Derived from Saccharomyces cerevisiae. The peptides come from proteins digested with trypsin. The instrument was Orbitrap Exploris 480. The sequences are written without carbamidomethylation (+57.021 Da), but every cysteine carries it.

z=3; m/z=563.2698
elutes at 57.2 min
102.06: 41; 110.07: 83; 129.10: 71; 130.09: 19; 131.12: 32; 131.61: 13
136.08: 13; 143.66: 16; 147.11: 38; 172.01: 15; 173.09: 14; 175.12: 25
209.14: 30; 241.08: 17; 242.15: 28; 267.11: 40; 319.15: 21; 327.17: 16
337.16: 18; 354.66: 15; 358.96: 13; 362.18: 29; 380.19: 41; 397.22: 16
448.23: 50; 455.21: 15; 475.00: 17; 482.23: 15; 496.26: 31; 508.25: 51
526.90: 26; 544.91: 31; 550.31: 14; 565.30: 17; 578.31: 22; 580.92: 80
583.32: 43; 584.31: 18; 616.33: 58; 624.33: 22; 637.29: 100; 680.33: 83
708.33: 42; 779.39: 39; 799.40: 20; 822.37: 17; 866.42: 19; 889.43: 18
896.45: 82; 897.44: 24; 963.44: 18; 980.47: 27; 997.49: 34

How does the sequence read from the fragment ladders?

The precursor at m/z 563.2698 with charge 3+ has a neutral mass of 1686.788 Da.

y ladder, read from the C-terminal end, beginning with water plus a proton (19.018):
y1 147.11: +128.09 = K
y? 565.30: +418.19 = residues left unassigned
y? 680.33: +115.03 = D
y? 779.39: +99.06 = V
y? 866.42: +87.03 = S
y? 980.47: +114.05 = N
From the final y ion to the whole peptide (MH+): 707.32 = residues left unassigned

b ladder from the N-terminus, baseline proton = 1.007:
b2 267.11: +266.10 = a gap that could be E + H
b3 380.19: +113.08 = L/I
b4 508.25: +128.06 = Q
b5 637.29: +129.04 = E
b6 708.33: +71.04 = A
b7 822.37: +114.04 = N

Together the steps give <266.10>LQEANSVD<418.19>K, with each open stretch written as its mass. I and L are not distinguished.

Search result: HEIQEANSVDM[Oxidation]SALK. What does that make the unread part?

266.10: HE, 266.102 by calculation
418.19: M[Oxidation]SAL, 418.189 by calculation
Total: 1686.788 Da calculated, 1686.788 Da from the precursor.

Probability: 0.99
Fragment ions:
b5	637.29
y6	680.33
Imm-H	110.07
y1-H2O	129.10
y6-CH4SO	616.33
b4	508.25
b6	708.33
b3	380.19
Imm-E	102.06
b2	267.11
y7	779.39
y1	147.11
b3-H2O	362.18
internal IQ	242.15
y9	980.47
b5++	319.15
y1-NH3	130.09
y8	866.42
y9-NH3	963.44
b7	822.37
y5	565.30
y9-NH3++	482.23
b8++	455.21